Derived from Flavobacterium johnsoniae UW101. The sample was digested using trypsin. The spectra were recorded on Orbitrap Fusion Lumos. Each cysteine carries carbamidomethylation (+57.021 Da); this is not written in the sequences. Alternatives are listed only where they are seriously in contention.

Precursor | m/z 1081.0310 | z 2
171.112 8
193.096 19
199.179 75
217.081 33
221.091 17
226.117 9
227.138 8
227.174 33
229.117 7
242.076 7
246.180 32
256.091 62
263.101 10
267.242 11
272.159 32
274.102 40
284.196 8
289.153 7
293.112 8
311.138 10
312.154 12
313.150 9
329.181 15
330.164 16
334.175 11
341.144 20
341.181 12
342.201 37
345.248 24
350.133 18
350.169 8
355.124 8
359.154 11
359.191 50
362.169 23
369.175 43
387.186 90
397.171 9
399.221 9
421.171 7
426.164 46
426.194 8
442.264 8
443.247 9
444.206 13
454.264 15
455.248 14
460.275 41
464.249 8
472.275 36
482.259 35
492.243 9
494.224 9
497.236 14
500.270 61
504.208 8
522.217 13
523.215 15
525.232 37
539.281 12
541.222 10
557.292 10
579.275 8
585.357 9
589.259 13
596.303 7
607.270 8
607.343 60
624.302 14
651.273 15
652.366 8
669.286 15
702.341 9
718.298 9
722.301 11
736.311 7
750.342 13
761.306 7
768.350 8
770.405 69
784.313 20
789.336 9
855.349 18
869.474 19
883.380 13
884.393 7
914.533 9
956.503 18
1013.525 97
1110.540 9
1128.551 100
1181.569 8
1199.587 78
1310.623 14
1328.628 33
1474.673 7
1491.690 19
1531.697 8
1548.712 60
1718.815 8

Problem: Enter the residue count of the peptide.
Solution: Residue count: 20.

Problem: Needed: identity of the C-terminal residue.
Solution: K, that is, lysine.

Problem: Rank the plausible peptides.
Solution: IIDTGIGYEAN(deam)GSVYFDVVK 99%

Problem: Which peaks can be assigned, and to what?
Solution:
171.112: GI internal
193.096: GY-CO internal
199.179: a2
217.081: DT internal
221.091: GY internal
227.174: b2
229.117: ID internal
246.180: y2
256.091: DTG-H2O internal
263.101: FD internal
272.159: TGI internal
274.102: DTG internal
293.112: YE internal
311.138: YF internal
312.154: IDT-H2O internal
329.181: TGIG internal
330.164: IDT internal
334.175: IGY internal
342.201: b3
345.248: y3
350.133: GYE internal
350.169: SVY internal
359.154: N(deam)GSV internal
362.169: FDV internal
387.186: IDTG internal
421.171: GYEA internal
426.164: YFD internal
442.264: y4-H2O
443.247: b4
460.275: y4
472.275: a5
482.259: b5-H2O
497.236: SVYF internal
500.270: b5
525.232: VYFD internal
607.343: y5
652.366: b7-H2O
770.405: y6
869.474: y7
956.503: y8
1013.525: y9
1110.540: y10-H2O
1128.551: y10
1181.569: y11-H2O
1199.587: y11
1310.623: y12-H2O
1328.628: y12
1474.673: y13-NH3
1491.690: y13
1531.697: y14-NH3
1548.712: y14
1718.815: y16

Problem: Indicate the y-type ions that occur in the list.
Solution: y2, y3, y4, y5, y6, y7, y8, y9, y10, y11, y12, y13, y14 and y16.

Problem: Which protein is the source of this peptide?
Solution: Cysteine--tRNA ligase (cysS, A5FHM5), residues 145 to 164.

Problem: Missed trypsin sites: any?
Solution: Zero missed sites.